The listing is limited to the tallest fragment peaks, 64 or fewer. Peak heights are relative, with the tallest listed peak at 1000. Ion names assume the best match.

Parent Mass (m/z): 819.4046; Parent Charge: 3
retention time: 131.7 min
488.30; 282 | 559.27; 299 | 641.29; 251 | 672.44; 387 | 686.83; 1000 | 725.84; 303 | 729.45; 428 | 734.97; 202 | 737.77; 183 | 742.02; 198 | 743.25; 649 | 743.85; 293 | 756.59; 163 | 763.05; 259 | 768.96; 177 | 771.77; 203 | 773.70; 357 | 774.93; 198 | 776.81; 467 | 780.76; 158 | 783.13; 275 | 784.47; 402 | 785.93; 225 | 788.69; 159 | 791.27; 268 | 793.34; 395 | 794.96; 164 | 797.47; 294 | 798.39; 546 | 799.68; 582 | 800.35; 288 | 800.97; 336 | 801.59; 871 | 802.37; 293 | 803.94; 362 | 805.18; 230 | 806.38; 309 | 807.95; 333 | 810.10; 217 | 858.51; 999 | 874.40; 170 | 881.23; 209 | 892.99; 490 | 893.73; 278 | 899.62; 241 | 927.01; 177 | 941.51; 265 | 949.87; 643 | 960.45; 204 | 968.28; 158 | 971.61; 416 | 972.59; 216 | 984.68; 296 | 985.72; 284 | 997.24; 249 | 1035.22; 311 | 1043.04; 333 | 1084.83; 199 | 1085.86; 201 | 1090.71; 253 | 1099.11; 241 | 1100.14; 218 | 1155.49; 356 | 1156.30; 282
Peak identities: 488.30 -> y(4)+ | 559.27 -> y(5)+ | 672.44 -> y(6)+ | 686.83 -> b(11)++ | 743.25 -> b(12)++ | 799.68 -> b(13)++ | 858.51 -> y(7)+ | 892.99 -> b(14)++ | 893.73 -> y(14)++ | 949.87 -> y(15)++ or b(15)++ | 971.61 -> y(8)+ | 972.59 -> y(8)+ isotope | 1099.11 -> b(18)++ | 1155.49 -> b(19)++
Leading candidate: (+57.02)-LDSNALHC(+57.02)DC(+57.02)EILWLADLLK
Certainty: 40%
Other candidates: LD(+57.02)SNALHC(+57.02)DC(+57.02)EILWLADLLK (20%)
The site of the modification is ambiguous.
Precursor neutral mass: 2455.192 Da

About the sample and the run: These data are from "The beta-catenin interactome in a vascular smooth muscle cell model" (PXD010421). The specimen is from Rattus norvegicus. Sample details: strain: A10 (ATCC CRL-1476); material: aortic vascular smooth muscle cells; medium: high glucose DMEM with 10% fetal bovine serum; treatment: anti-beta-catenin antibody pull-down; extract: immunoprecipitate eluate. Proteolysis: trypsin. Fragment spectra were generated by CID and measured on LTQ Orbitrap Elite. MS2 resolution: low (0.5 m/z tolerance).